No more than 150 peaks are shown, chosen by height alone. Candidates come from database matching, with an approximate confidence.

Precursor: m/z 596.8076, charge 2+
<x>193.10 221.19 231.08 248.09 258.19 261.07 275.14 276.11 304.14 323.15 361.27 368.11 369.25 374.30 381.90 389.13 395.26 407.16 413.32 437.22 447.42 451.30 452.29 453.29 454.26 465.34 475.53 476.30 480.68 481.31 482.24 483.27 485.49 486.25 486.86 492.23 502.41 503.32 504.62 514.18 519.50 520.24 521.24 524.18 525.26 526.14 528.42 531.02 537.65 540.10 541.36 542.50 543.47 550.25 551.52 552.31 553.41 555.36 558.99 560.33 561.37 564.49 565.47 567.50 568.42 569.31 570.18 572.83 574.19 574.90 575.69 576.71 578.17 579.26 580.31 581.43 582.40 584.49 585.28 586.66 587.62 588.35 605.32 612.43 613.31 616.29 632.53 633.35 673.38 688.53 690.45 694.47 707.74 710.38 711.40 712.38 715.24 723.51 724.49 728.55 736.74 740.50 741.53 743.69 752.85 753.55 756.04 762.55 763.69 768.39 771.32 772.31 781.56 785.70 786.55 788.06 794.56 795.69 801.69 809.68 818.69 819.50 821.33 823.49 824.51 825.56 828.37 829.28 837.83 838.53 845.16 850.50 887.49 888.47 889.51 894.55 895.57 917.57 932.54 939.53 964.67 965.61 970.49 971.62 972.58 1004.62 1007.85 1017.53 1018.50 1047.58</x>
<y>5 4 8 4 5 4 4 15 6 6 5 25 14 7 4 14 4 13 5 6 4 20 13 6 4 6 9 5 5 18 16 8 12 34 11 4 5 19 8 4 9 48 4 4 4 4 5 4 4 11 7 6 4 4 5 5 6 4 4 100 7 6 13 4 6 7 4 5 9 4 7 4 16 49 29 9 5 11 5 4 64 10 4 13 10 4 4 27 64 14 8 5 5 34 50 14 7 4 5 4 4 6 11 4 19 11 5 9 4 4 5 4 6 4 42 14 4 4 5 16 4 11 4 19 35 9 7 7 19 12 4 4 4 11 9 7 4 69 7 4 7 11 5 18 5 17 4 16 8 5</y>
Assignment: (+57.02)-MSMLIGELNK
Conf.: fair
Not ruled out: M(+57.02)SMLIGELNK [speculative]
These differ only in where the modification sits.
Protein's organism: Bacillus subtilis
Peaks accounted for, assuming the first:
y(3) +LNK: 374.30
y(4) +E: 503.32
y(5) +G: 560.33
y(6) +I: 673.38
y(7) +L: 786.55
y(8) +M: 917.57
y(9) +S: 1004.62
b(2) +(+57.02)-MS: 276.11
b(3) +M: 407.16
b(4) +L: 520.24
b(5) +I: 633.35
b(6) +G: 690.45
b(7) +E: 819.50
b(8) +L: 932.54
y(4)-17: 486.25
b(2)-18: 258.19
b(3)-18: 389.13
a(2): 248.09
a(4): 492.23
prec-18^2: 587.62
b(4)+i: 521.24
y(5)+i: 561.37

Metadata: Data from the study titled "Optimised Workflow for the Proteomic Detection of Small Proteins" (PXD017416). The sample under study is from Bacillus subtilis subsp. subtilis str. 168. Sample conditions: strain: 168 trp+; material: cells; extract: trypsin digest; method: LTQ Orbitrap Elite, CID. The digesting enzyme was trypsin. Peptides were fragmented with CID. MS2 resolution: low (0.5 m/z tolerance).